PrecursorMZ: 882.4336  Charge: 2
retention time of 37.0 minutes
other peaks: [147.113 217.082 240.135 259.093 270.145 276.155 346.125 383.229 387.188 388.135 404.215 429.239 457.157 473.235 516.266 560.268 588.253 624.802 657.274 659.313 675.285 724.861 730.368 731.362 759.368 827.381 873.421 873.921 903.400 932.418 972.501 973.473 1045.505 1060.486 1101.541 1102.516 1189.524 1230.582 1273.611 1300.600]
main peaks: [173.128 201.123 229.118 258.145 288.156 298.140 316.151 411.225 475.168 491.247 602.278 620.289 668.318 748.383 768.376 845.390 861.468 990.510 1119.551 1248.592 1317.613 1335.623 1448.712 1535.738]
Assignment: DISISEEEIKESQEK (prob. 0.99)
Precursor error: +3.1 ppm
Bond coverage: 13 of 14
Residues whose order the peaks leave open: D1-I2
Fragment matches: {"y1": 147.11, "y2": 276.16, "y3": 404.22, "y4": 491.25, "y5": 620.29, "y6": 748.38, "y7": 861.47, "y8": 990.51, "y9": 1119.55, "y10": 1248.59, "y10^2": 624.80, "y11": 1335.62, "y11^2": 668.32, "y12": 1448.71, "y12^2": 724.86, "y13": 1535.74, "y13^2": 768.38, "b2": 229.12, "b3": 316.15, "b4": 429.24, "b5": 516.27, "b8": 903.40, "b11": 1273.61, "y2-H2O": 258.15, "y3-NH3": 387.19, "y4-H2O": 473.24, "y5-H2O": 602.28, "y6-H2O": 730.37, "y6-NH3": 731.36, "y8-H2O": 972.50, "y9-H2O": 1101.54, "y9-NH3": 1102.52, "y10-H2O": 1230.58, "y11-H2O": 1317.61, "y11-H2O^2": 659.31, "y13-H2O^2": 759.37, "b3-H2O": 298.14, "b4-H2O": 411.23, "a2": 201.12, "a3": 288.16, "p-H2O^2": 873.42, "p-NH3^2": 873.92, "int(SE)": 217.08, "int(EE)": 259.09, "int(SEE)": 346.13, "int(EEE)": 388.14, "int(SEEE)": 475.17}

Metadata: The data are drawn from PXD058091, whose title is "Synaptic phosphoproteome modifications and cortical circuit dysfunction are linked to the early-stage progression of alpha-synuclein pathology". Taxonomy: Mus musculus. Recorded for this sample: strain: C57; material: sensorimotor cortex homogenate; treatment: alpha-synuclein preformed fibrils; time: 3 months post-injection; extract: phosphopeptide enrichment (PolyMAC). The protein sample was treated with trypsin for digestion. The instrument in this experiment was Orbitrap Fusion Lumos; ions were fragmented by HCD.